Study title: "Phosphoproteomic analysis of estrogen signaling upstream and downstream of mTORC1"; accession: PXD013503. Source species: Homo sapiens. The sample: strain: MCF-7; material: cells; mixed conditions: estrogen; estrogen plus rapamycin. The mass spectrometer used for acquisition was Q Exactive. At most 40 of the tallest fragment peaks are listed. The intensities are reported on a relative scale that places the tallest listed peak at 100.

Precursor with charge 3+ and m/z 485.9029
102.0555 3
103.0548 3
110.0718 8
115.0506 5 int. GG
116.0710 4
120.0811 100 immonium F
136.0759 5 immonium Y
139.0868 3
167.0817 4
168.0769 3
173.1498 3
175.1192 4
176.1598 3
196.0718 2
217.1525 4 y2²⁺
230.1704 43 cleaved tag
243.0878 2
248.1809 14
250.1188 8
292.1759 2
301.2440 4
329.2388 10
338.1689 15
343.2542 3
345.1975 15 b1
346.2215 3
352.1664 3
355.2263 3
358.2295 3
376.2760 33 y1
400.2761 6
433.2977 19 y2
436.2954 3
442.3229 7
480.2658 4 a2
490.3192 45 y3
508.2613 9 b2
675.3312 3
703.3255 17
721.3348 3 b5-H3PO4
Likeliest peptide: [TMT6plex]-DYSS[Phospho]GFGGK[TMT6plex] (tentative, 55%); [TMT6plex]-DYS[Phospho]SGFGGK[TMT6plex] (tentative, 40%)
The fragments leave the site open.
From protein: Src substrate cortactin (CTTN, Q14247); Protein positions: 153-161; Species: Homo sapiens; Observed mass: 1454.687 Da